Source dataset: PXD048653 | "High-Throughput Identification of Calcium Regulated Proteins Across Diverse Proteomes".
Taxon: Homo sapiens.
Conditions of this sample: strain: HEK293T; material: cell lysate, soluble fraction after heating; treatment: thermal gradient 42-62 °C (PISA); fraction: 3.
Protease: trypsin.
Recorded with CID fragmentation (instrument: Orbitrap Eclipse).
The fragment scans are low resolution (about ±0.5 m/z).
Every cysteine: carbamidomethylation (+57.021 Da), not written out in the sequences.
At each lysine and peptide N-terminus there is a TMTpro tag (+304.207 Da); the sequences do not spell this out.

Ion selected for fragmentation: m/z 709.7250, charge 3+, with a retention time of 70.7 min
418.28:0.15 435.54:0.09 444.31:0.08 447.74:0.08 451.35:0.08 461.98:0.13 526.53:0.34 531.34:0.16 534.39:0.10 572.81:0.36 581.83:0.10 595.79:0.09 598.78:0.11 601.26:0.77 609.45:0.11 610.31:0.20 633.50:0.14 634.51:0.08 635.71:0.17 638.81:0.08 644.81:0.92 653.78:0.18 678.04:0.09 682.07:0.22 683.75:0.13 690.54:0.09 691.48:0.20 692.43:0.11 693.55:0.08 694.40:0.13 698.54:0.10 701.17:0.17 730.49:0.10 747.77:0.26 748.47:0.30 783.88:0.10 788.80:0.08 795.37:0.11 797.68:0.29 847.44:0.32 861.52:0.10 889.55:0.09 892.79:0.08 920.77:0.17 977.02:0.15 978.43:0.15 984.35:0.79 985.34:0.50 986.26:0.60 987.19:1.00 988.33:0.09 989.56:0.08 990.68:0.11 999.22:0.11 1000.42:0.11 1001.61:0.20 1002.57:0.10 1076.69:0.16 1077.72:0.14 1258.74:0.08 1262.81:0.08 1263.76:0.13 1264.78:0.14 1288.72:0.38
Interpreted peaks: 534.39: y(4), 633.50: y(5) +V, 861.52: y(7) +NN, 1076.69: y(10) +SGA, 461.98: b(5)²⁺, 526.53: b(6)²⁺ +E, 598.78: b(8)²⁺ +SG, 797.68: b(12)²⁺, 847.44: b(13)²⁺ +V, 920.77: b(14)²⁺ +F, 977.02: b(15)²⁺ +I, 418.28: y(3)-NH3, 730.49: y(6)-NH3, 682.07: b(10)-H2O²⁺
Rank 1: RFQSVESGANNVVFIR (confident)
Formula: C88[13C]7H152N26[15N]2O27; Precursor mass error: -1.2 ppm; Explained intensity: 19%; Bond coverage: 9 of 15; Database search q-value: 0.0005; From protein: THUMP domain-containing protein 1 (THUMPD1, Q9NXG2); Residues: 116-131; Taxon: Homo sapiens; Precursor neutral mass: 2126.153 Da; Residues the ladder does not order: R1-V5, S7-G8